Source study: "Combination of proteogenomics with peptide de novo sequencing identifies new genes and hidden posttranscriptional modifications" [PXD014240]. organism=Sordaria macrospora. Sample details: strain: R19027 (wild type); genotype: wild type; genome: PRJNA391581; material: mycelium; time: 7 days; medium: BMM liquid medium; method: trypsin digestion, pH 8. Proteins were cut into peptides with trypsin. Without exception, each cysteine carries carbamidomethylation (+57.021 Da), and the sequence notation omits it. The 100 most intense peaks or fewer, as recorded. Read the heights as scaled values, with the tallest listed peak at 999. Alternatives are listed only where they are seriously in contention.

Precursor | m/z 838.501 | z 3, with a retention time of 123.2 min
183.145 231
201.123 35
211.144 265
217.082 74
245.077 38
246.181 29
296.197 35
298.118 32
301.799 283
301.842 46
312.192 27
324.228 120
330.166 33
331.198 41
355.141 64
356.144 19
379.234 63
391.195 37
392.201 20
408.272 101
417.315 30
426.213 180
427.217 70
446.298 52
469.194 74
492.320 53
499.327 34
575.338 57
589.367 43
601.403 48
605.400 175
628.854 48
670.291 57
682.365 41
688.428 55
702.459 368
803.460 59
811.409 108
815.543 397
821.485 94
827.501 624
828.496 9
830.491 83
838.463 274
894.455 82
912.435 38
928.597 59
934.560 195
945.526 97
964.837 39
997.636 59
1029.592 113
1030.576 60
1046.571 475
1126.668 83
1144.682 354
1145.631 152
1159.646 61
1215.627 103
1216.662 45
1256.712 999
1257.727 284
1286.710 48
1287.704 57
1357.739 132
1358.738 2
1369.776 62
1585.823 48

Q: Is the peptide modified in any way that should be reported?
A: None to report.

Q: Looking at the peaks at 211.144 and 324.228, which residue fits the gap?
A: Delta = 113.084; match: leucine or isoleucine (L/I) (residue mass 113.084).

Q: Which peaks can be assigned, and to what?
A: 201.12 IS internal, 211.14 b2, 217.08 SE internal, 246.18 y2, 312.19 PIT internal, 324.23 b3, 330.17 ISE internal, 379.23 IPPA internal, 427.22 SEIP internal, 446.30 y4, 492.32 PPALL internal, 575.34 y5, 589.37 b6, 605.40 PPALLI internal, 628.85 y12++, 688.43 y6, 702.46 b7, 815.54 b8, 830.49 y8, 945.53 y9, 997.64 b10-H2O, 1046.57 y10, 1126.67 b11-H2O, 1144.68 b11, 1159.65 y11, 1256.71 y12, 1257.73 y12 13C, 1369.78 y13

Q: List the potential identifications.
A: PLIPPALLISEIPITDAALETVVK (0.99)

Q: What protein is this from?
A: Phospho-2-dehydro-3-deoxyheptonate aldolase (SMACR_03269, A0A8S9A1B4), residues 21 to 44.

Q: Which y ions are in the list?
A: y2, y4, y5, y6, y8, y9, y10, y11, y12 and y13.

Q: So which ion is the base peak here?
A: The signal at m/z 1256.712 corresponds to y12, namely the last 12 residues (PITDAALETVVK), charge 1+.